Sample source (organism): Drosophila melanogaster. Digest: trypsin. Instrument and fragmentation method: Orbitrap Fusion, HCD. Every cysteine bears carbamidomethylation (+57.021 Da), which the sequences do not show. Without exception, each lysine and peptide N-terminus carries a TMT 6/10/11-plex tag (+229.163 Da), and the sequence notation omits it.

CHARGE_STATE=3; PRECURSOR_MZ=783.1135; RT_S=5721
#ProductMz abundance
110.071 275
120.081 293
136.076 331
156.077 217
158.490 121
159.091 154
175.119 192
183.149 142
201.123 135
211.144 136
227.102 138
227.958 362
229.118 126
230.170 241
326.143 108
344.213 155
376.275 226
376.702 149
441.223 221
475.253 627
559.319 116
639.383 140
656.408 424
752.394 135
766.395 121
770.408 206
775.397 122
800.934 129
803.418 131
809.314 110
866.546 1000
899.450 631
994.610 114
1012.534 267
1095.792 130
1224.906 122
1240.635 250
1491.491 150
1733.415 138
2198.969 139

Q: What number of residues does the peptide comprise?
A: Peptide length = 19 residues.

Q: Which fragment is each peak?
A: {"y1": 175.12, "internal-PL-CO": 183.15, "internal-IS": 201.12, "internal-PL": 211.14, "internal-LD": 229.12, "cleaved tag": 230.17, "b1": 344.21, "b2": 475.25, "y6-NH3": 639.38, "y6": 656.41, "b5-H2O": 752.39, "b5": 770.41, "y8": 866.55, "b6": 899.45, "y9": 994.61, "b7": 1012.53, "b9": 1240.64}

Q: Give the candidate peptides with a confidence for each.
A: NMPPTELLDLQPLPISALR
Confidence: 99%
Lower-ranked matches: -

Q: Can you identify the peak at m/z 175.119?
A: m/z 175.119 is assigned as y1, that is, the last residue (R), charge 1+.

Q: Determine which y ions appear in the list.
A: y1, y6, y8 and y9.